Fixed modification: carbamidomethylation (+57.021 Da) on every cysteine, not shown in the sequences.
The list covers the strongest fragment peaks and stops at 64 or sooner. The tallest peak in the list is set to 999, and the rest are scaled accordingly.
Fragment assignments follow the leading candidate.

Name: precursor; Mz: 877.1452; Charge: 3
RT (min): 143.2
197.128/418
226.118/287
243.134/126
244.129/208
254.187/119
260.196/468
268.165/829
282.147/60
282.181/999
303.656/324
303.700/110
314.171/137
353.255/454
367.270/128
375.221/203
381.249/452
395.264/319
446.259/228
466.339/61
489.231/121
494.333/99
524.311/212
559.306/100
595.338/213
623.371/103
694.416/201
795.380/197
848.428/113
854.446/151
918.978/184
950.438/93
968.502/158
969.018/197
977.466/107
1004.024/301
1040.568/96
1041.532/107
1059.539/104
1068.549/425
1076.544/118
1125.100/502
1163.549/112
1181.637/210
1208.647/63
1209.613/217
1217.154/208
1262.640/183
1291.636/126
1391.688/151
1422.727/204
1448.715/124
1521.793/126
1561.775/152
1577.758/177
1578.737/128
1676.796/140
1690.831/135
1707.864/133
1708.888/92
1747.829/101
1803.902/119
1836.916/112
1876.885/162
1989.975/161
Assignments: y2 (260.20); y3 (375.22); y4 (446.26); y7 (795.38); y9 (1041.53); y11 (1209.61); y13 (1422.73); y14 (1521.79); y16²⁺ (854.45); y17 (1836.92); y17²⁺ (918.98); y18²⁺ (968.50); y19²⁺ (1004.02); y20²⁺ (1068.55); y21²⁺ (1125.10); y22²⁺ (1181.64); y23²⁺ (1217.15); b2 (197.13); b3 (268.17); b4 (381.25); b5 (494.33); b6 (623.37); b7 (694.42); y20-H2O²⁺ (1059.54); y23-NH3²⁺ (1208.65); a4 (353.26); a5 (466.34); int LE (243.13); int DK (244.13); int PAI (282.18); int LEA (314.17); int PAIL (395.26)
Assignment: VPAILEAVESVVGRPAFVSFDADKL 99%
Modifications: none
Elemental formula: C121H193N29O36
Theoretical neutral mass: 2628.4163 Da
Precursor mass error: -1.0 ppm
Matched intensity: 65%
Cleavages seen: 16 of 24
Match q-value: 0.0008
Precursor neutral mass: 2628.414 Da
Cleavage: one end was not made by the enzyme
Residues whose order the peaks leave open: V1-P2, S10-V11, G13-R14, P15-A16, F17-V18, S19-D21, K24-L25

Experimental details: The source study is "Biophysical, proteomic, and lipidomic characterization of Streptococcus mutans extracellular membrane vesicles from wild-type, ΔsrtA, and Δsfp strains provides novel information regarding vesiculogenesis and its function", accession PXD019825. Organism of origin: Streptococcus mutans serotype C. Recorded for this sample: material: cytoplasmic membrane; medium: Terleckyj defined medium; genotype: wild type. Digested with trypsin. The instrument used was Q Exactive HF.